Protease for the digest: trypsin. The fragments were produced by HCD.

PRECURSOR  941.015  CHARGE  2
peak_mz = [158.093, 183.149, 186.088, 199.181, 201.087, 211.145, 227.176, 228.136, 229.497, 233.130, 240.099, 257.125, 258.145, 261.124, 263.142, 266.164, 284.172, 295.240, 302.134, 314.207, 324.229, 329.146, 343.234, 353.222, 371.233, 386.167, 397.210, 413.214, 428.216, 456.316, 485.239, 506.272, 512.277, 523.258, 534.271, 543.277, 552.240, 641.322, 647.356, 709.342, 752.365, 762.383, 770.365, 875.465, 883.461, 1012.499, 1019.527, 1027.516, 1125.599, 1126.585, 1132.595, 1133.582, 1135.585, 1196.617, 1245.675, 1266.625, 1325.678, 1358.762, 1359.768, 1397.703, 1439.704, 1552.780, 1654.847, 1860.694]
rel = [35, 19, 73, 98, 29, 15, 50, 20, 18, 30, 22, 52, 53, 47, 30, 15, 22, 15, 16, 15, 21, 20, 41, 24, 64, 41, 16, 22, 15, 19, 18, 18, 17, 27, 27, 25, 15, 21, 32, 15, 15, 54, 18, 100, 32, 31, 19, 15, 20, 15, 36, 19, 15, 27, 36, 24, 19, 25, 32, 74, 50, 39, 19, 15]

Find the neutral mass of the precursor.
(m/z − 1.00728) × 2 = 1880.015 Da.

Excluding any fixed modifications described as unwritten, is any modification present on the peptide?
No reportable modification.

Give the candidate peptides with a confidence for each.
IISGLPIDAHIDLPYMI (prob. 98%)

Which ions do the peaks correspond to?
875.465 [b16++], 199.181 [a2], 1397.703 [y12], 371.233 [b4], 258.145 [int. ISG], 227.176 [b2], 343.234 [a4], 1245.675 [b12], 1359.768 [b13 isotope], 263.142 [y2], 523.258 [y4], 534.271 [int. PIDAH], 1358.762 [b13], 353.222 [b4-H2O], 324.229 [int. LPI], 1654.847 [y15], 397.210 [int. PIDA], 314.207 [b3]